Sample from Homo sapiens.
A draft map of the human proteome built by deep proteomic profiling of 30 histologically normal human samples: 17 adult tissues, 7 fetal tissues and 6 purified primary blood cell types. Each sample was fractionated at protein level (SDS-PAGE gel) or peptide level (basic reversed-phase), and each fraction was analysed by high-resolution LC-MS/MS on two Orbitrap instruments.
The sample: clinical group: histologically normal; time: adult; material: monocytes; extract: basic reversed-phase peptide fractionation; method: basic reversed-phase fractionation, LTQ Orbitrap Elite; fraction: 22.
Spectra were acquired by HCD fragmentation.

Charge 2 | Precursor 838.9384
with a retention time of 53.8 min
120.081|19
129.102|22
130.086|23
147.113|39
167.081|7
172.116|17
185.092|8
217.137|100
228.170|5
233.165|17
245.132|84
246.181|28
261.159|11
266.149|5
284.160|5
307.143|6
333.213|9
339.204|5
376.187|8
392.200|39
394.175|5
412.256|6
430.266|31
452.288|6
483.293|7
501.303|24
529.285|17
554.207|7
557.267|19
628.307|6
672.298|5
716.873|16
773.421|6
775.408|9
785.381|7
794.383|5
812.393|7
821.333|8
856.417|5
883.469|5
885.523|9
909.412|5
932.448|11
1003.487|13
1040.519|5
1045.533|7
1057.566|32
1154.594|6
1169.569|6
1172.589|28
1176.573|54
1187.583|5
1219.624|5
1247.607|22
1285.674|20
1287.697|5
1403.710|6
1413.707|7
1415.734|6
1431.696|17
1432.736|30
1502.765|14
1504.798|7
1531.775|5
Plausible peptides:
1. MLFIDGDRIDAPSVK, probability 99%
Monoisotopic mass: 1675.8603 Da; Share of listed intensity explained: 76%; Cleavages seen: 11 of 14; Species: Homo sapiens; Measured neutral mass: 1675.862 Da
Annotated peaks:
120.081|19 [Imm-F]
129.102|22 [y1-H2O]
130.086|23 [y1-NH3]
147.113|39 [y1]
167.081|7 [int(PS-H2O)]
172.116|17 [?]
185.092|8 [int(PS)]
217.137|100 [a2]
228.170|5 [y2-H2O]
233.165|17 [int(LF-CO)]
245.132|84 [b2]
246.181|28 [y2]
261.159|11 [int(LF)]
266.149|5 [int(PSV-H2O)]
284.160|5 [int(PSV)]
307.143|6 [?]
333.213|9 [y3]
339.204|5 [?]
376.187|8 [int(FID)]
392.200|39 [b3]
394.175|5 [?]
412.256|6 [y4-H2O]
430.266|31 [y4]
452.288|6 [?]
483.293|7 [y5-H2O]
501.303|24 [y5]
529.285|17 [y10++]
554.207|7 [?]
557.267|19 [?]
628.307|6 [?]
672.298|5 [?]
716.873|16 [y13++]
773.421|6 [y14++]
775.408|9 [?]
785.381|7 [?]
794.383|5 [?]
812.393|7 [?]
821.333|8 [?]
856.417|5 [?]
883.469|5 [?]
885.523|9 [y8]
909.412|5 [?]
932.448|11 [?]
1003.487|13 [?]
1040.519|5 [?]
1045.533|7 [?]
1057.566|32 [y10]
1154.594|6 [?]
1169.569|6 [?]
1172.589|28 [y11]
1176.573|54 [b10]
1187.583|5 [?]
1219.624|5 [?]
1247.607|22 [b11]
1285.674|20 [y12]
1287.697|5 [?]
1403.710|6 [?]
1413.707|7 [?]
1415.734|6 [?]
1431.696|17 [b13]
1432.736|30 [y13]
1502.765|14 [?]
1504.798|7 [?]
1531.775|5 [?]